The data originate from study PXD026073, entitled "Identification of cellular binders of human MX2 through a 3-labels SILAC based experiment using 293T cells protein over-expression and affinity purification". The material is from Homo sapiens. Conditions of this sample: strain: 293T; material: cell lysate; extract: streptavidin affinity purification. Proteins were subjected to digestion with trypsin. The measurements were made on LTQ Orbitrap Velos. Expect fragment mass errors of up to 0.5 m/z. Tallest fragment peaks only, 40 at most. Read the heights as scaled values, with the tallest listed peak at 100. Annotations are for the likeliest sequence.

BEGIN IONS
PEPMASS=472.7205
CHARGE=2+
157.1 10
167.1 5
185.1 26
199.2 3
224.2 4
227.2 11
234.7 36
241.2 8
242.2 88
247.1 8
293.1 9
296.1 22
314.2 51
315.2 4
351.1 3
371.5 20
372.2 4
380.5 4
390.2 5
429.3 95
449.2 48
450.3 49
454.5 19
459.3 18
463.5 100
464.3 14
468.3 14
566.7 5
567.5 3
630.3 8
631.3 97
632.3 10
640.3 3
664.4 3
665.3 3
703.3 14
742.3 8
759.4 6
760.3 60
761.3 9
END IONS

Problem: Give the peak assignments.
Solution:
- a2, 157.1
- b2 or y1, 185.1
- y2-H2O, 224.2
- y4²⁺, 234.7
- y2, 242.2
- b3-H2O, 296.1
- b3, 314.2
- y7²⁺, 429.3
- b4-H2O, 459.3
- precursor-H2O²⁺, 463.5
- y4, 468.3
- y5, 631.3
- y5 iso1, 632.3
- b6, 703.3
- y6, 760.3
- y6 iso1, 761.3

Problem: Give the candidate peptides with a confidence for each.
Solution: SPEYPEGR[+10.0083] (confidence 0.99)

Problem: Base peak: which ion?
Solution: The annotation at m/z 463.5 is precursor-H2O²⁺, which stands for the whole peptide after loss of water.